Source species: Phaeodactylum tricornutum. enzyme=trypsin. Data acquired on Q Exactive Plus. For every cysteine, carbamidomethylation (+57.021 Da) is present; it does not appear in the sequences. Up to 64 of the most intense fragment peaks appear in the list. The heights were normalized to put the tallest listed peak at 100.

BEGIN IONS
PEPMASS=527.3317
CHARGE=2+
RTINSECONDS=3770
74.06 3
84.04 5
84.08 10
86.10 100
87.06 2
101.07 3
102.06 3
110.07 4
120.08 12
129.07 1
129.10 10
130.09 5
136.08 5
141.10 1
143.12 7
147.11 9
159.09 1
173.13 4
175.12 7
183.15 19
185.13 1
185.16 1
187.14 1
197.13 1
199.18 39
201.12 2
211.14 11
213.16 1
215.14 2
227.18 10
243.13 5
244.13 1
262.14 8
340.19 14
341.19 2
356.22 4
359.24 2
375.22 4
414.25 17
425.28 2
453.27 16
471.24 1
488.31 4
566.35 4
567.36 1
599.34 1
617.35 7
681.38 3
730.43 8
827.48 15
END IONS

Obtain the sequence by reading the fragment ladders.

A neutral mass of 1052.649 Da follows from the precursor at m/z 527.3317 with charge 2+.

Starting from water plus a proton (19.018), the y series reads from the C-terminus:
y1 147.11: +128.09 = K
y2 262.14: +115.03 = D
y3 375.22: +113.08 = L/I
y4 488.31: +113.09 = L/I
y5 617.35: +129.04 = E
y6 730.43: +113.08 = L/I
y7 827.48: +97.05 = P
Step from the final y ion to the whole peptide (MH+): 226.18 = a mass that would fit L/I + L/I

With a proton (1.007) as the starting point, the b ladder from the N-terminus reads:
b2 227.18: +226.17 = a mass that would fit L/I + L/I
b(n) 566.35: +339.17 = an unread stretch

Together the steps give <226.17>PLELLDK, with each open stretch written as its mass. L = Leu or Ile.

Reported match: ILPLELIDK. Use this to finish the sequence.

226.17 = IL (calculated 226.168)
Whole peptide: calculated 1052.648 Da, measured 1052.649.

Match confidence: 99%
Annotation: 84.04 [imm E-H2O] | 84.08 [imm K-NH3] | 86.10 [imm L/I] | 102.06 [imm E] | 129.10 [y(1)-H2O] | 130.09 [y(1)-NH3] | 147.11 [y(1)] | 183.15 [int(LP-CO)] | 199.18 [a(2)] | 211.14 [int(LP)] | 215.14 [int(LE-CO)] | 227.18 [b(2)] | 243.13 [int(LE)] | 244.13 [y(2)-H2O] | 262.14 [y(2)] | 340.19 [int(PLE)] | 356.22 [int(LEL)] | 375.22 [y(3)] | 414.25 [y(7)++] | 453.27 [int(LPLE)] | 471.24 [int(ELID)] | 488.31 [y(4)] | 566.35 [b(5)] | 599.34 [y(5)-H2O] | 617.35 [y(5)] | 681.38 [int(PLELID)] | 730.43 [y(6)] | 827.48 [y(7)]